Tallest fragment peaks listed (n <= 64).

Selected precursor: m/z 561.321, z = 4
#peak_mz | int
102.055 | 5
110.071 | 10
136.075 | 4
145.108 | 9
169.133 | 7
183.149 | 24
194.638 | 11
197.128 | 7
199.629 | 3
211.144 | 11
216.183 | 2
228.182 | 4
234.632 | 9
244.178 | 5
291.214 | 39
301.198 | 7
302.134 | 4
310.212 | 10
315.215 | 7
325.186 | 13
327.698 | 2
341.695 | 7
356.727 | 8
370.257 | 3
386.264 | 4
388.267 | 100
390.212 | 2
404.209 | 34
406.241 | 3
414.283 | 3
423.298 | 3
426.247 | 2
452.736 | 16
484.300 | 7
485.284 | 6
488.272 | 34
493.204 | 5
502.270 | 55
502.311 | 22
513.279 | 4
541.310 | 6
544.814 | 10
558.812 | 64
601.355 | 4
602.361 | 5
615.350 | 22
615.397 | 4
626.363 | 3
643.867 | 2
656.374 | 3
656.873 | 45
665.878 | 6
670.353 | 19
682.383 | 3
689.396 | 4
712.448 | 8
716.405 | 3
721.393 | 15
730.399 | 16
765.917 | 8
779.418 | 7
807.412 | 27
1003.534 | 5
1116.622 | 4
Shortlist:
  [iTRAQ4plex]-VAPEEHPVLLTEAPLNPK[iTRAQ4plex] | high, 99%
Modifications: an iTRAQ 4-plex tag on the N-terminus and an iTRAQ 4-plex tag on K18; Calculated mass: 2241.2613 Da; Share of listed intensity explained: 84%; Bond coverage: 16 of 17; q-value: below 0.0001; Residues whose order the peaks leave open: P3-E4
Assigned peaks:
ion	m/z
E immonium	102.055
H immonium	110.071
tag ion	145.108
int. PV-CO	169.133
int. PL-CO	183.149
y2++	194.638
int. PV	197.128
int. PL	211.144
a1	216.183
b1	244.178
y1	291.214
int. TEA	302.134
int. PVL	310.212
b2	315.215
int. PLN	325.186
y5++	356.727
y2-H2O	370.257
y2	388.267
b6++	404.209
int. PVLL	423.298
b7++	452.736
y3-H2O	484.300
y3-NH3	485.284
int. PEEH	493.204
b8++	502.270
y3	502.311
b4	541.310
b9++	558.812
b10++	615.350
y4	615.397
b11-H2O++	656.873
b11++	665.878
b5	670.353
y5	712.448
b12-H2O++	721.393
b12++	730.399
b13++	765.917
a6	779.418
b6	807.412
b8	1003.534
b9	1116.622

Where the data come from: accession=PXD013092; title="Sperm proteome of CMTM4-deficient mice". Taxonomy: Mus musculus. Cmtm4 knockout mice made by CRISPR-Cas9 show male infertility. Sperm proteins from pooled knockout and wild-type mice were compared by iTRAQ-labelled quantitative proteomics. Sample details: material: sperm; itraq mix: Cmtm4 knockout and wild type. Digestion enzyme: trypsin. What were the spectra measured on? Q Exactive.